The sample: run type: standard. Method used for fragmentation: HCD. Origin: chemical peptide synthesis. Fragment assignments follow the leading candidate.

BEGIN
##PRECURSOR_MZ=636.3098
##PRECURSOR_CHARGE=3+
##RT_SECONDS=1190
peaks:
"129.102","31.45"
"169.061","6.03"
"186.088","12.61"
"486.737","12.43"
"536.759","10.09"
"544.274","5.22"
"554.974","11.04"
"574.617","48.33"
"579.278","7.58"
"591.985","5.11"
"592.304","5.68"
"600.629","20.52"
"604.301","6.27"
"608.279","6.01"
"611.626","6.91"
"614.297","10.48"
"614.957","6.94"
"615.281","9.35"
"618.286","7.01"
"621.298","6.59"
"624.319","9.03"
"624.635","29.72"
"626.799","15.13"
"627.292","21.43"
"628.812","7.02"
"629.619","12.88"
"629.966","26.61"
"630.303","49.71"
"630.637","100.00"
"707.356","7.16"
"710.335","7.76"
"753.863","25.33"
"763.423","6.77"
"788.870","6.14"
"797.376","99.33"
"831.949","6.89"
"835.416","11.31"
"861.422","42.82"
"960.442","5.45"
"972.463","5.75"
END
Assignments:
707.356 y(6)
835.416 y(7)
972.463 y(8)
486.737 y(8)^2
628.812 y(11)^2
710.335 y(12)^2
753.863 y(13)^2
797.376 y(14)^2
861.422 y(15)^2
574.617 y(15)^3
186.088 b(2)
536.759 b(10)^2
788.870 y(14)-NH3^2
169.061 b(2)-NH3
630.303 parent-H2O^3
630.637 parent-NH3^3
Best match: GQKSSYNGIHQC[Carbamidomethyl]LSATR
Match probability: 0.99
PTMs: carbamidomethylation on C12 | Mass error: -2.1 ppm | Share of listed intensity explained: 62% | Bond coverage: 8 of 16 | Neutral mass: 1905.908 Da | Order not fixed by the main ion series: G1-Q2, N7-I9, C12-R17